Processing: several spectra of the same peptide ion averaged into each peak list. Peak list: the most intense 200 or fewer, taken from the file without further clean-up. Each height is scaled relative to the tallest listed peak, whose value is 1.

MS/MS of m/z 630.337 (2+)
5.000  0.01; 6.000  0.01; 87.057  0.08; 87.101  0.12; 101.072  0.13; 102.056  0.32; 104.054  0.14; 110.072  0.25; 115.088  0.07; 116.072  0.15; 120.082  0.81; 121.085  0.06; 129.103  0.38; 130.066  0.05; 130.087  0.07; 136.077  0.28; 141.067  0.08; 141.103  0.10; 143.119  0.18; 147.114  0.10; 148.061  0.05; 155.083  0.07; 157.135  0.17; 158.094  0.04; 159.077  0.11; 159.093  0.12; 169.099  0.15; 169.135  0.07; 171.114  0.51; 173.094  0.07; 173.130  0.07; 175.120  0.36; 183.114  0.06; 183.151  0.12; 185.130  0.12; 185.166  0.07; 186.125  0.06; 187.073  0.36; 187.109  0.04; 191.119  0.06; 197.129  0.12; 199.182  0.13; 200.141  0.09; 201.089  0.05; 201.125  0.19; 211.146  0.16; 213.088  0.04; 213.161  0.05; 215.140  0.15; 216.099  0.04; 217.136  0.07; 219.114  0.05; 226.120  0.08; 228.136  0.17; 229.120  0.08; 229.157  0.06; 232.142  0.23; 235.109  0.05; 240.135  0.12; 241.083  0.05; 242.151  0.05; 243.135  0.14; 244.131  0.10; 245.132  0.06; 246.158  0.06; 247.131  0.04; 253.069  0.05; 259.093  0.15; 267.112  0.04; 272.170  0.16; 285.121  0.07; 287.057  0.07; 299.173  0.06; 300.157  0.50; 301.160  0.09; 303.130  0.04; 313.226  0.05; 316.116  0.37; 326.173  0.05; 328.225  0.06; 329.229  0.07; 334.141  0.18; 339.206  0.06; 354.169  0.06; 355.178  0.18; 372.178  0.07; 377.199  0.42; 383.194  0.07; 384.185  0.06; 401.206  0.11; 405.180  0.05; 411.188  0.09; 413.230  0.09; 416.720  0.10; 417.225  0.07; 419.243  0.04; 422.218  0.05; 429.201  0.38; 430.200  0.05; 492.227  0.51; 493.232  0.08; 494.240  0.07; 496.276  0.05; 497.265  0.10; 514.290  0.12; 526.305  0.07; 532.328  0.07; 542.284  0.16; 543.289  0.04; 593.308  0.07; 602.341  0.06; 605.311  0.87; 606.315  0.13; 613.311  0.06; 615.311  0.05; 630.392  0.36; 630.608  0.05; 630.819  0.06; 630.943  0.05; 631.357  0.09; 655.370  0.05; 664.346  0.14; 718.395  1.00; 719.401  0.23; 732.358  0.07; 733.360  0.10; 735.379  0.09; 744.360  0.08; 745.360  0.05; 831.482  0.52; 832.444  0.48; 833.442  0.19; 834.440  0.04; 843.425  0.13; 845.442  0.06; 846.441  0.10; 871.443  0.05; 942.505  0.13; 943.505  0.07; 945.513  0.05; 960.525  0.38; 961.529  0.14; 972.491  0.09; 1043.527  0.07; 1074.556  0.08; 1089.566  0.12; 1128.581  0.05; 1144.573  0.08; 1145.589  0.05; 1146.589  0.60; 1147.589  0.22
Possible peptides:
1. IGEELLIDMAR | very strong, 99%
Molecular formula: C54H94N14O18S
Monoisotopic mass: 1258.6591 Da
Fragment assignments:
y6: 718.395
y5: 605.311
y10: 1146.589
y7: 831.482
b2: 171.114
y4: 492.227
b3: 300.157
y3: 377.199
b4: 429.201
y8: 960.525
internal GEE: 316.116
internal GE: 187.073
y1: 175.120
imm. E: 102.056
y6 isotope: 719.401
y10 isotope: 1147.589
internal ID-CO: 201.125
a2: 143.119
b5: 542.284
internal EE: 259.093
internal EL-CO: 215.140
imm. M: 104.054
y8 isotope: 961.529
internal EL: 243.135
y8-H2O: 942.505
y5 isotope: 606.315
a5: 514.290
y9: 1089.566
internal GE-CO: 159.077
a4: 401.206
b3 isotope: 301.160
b4-H2O: 411.188
y4 isotope: 493.232
internal ID: 229.120
internal EEL: 372.178
y8-H2O isotope: 943.505
internal EEL-H2O: 354.169
y2: 246.158
internal EE-H2O: 241.083
b6: 655.370
b4 isotope: 430.200
y10-H2O: 1128.581
y1-NH3: 158.094
b5 isotope: 543.289

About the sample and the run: Sample: Escherichia coli. Fragmentation used: HCD.